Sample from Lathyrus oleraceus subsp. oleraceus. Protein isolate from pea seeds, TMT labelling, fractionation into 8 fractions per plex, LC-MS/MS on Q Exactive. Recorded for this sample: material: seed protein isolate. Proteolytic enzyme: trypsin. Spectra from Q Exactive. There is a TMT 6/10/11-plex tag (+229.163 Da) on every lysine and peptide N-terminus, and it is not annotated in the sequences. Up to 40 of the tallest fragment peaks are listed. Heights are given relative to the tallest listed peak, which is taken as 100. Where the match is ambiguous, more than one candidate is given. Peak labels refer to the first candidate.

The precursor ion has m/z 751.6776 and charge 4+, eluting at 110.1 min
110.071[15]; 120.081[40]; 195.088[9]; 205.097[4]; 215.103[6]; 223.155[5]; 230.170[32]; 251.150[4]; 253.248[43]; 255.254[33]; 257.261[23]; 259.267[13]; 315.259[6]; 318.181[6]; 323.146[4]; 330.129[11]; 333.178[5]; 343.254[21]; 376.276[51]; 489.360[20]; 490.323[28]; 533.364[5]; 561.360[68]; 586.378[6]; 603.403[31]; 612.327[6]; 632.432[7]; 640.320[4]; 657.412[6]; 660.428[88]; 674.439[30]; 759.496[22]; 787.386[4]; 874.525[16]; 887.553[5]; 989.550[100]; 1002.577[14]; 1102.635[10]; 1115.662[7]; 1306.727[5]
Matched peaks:
- y1 +K, 376.276
- y2 +L, 489.360
- y3 +N, 603.403
- y4 +A, 674.439
- y6 +NV, 887.553
- y7 +D, 1002.577
- y8 +I, 1115.662
- b1 +L, 343.254
- b2 +F, 490.323
- b3 +A, 561.360
- b4 +V, 660.428
- b5 +V, 759.496
- b6 +D, 874.525
- b7 +D, 989.550
- b8 +I, 1102.635
- b10 +FG, 1306.727
- y3-NH3, 586.378
- y4-NH3, 657.412
- a1, 315.259
- a3, 533.364
- a4, 632.432
- internal GH, 195.088
- internal FG, 205.097
- internal VD, 215.103
- internal HI-CO, 223.155
- internal HI, 251.150
- internal FAV, 318.181
- internal QGH, 323.146
- internal VDD, 330.129
- imm. H, 110.071
- imm. F, 120.081
- cleaved tag, 230.170
Top hit: LFAVVDDIFGLFQGHIDNVANLK [0.99]
Calculated monoisotopic mass: 3002.6635 Da
Backbone bonds with an ion: 16 of 22
Protein: DUF3700 domain-containing protein (KIW84_063299, A0A9D5A732)
Species: Pisum sativum
Measured neutral mass: 3002.681 Da
Order taken from the database: F9-G10, L11-H15, N18-V19